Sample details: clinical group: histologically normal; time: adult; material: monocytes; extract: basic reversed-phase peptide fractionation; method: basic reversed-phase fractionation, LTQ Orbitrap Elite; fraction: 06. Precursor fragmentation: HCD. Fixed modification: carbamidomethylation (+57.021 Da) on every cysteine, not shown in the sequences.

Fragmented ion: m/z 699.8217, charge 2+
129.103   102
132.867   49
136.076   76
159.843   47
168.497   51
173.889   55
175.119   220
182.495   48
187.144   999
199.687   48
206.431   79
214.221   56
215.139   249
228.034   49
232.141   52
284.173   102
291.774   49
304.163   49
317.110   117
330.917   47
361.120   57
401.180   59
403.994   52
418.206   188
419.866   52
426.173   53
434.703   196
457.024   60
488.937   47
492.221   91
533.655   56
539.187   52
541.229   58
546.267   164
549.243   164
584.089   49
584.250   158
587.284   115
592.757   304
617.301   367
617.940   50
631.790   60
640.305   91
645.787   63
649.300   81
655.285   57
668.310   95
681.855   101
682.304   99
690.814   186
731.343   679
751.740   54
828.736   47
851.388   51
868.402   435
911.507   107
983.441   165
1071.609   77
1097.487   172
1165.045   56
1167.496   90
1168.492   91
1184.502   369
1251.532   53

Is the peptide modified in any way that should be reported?
No, nothing to report.

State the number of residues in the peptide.
Its length is 12 residues.

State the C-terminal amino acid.
That is arginine (R).

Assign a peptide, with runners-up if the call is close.
TLSNDHNAQNER (very high)

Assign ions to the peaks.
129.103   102 ?
132.867   49 ?
136.076   76 ?
159.843   47 ?
168.497   51 ?
173.889   55 ?
175.119   220 y(1)
182.495   48 ?
187.144   999 a(2)
199.687   48 ?
206.431   79 ?
214.221   56 ?
215.139   249 b(2)
228.034   49 ?
232.141   52 ?
284.173   102 ?
291.774   49 ?
304.163   49 y(2)
317.110   117 int(SND)
330.917   47 ?
361.120   57 ?
401.180   59 y(3)-NH3
403.994   52 ?
418.206   188 y(3)
419.866   52 ?
426.173   53 ?
434.703   196 y(7)²⁺
457.024   60 ?
488.937   47 ?
492.221   91 y(8)²⁺
533.655   56 ?
539.187   52 ?
541.229   58 ?
546.267   164 y(4)
549.243   164 y(9)²⁺
584.089   49 ?
584.250   158 y(10)-NH3²⁺
587.284   115 ?
592.757   304 y(10)²⁺
617.301   367 y(5)
617.940   50 ?
631.790   60 ?
640.305   91 y(11)-H2O²⁺
645.787   63 ?
649.300   81 y(11)²⁺
655.285   57 ?
668.310   95 b(6)
681.855   101 ?
682.304   99 ?
690.814   186 precursor-H2O²⁺
731.343   679 y(6)
751.740   54 ?
828.736   47 ?
851.388   51 y(7)-NH3
868.402   435 y(7)
911.507   107 ?
983.441   165 y(8)
1071.609   77 ?
1097.487   172 y(9)
1165.045   56 ?
1167.496   90 y(10)-NH3
1168.492   91 y(10)-NH3 M+1
1184.502   369 y(10)
1251.532   53 ?